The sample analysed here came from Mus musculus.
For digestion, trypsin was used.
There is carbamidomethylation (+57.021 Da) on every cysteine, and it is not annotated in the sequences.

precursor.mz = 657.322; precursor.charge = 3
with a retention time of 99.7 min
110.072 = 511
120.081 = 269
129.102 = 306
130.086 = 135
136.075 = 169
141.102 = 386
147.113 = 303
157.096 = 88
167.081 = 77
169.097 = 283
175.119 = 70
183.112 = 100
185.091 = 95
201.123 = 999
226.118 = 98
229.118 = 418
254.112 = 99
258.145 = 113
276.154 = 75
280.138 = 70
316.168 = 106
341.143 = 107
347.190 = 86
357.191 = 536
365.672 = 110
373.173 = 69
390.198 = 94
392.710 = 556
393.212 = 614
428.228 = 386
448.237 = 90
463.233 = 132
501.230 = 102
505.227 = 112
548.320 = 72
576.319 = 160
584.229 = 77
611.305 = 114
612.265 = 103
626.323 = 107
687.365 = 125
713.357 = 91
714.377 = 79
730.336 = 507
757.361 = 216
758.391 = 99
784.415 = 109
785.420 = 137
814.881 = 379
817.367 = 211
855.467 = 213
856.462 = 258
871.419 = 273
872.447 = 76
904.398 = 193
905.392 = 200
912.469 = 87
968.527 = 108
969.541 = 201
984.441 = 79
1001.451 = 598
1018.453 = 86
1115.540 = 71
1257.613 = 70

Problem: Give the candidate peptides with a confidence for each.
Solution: DLIDFDDRQQIYTAEK [99%]

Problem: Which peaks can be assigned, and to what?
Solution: a2 at 201.123, b2 at 229.118, y13^2 at 814.881, y1-18 at 129.102, y1 at 147.113, y14^2 at 871.419, Imm-F at 120.081, y12^2 at 757.361, Imm-Y at 136.075, y1-17 at 130.086, y5 at 611.305, y2-18 at 258.145, y10^2 at 626.323, y4 at 448.237, y3 at 347.190, y2 at 276.154

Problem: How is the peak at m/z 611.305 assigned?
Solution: The peak at m/z 611.305 is the ion y5, which here means the last 5 residues (YTAEK), charge 1+.

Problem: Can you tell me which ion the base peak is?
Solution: The signal at m/z 201.123 corresponds to a2, namely the first 2 residues (DL), charge 1+, minus CO.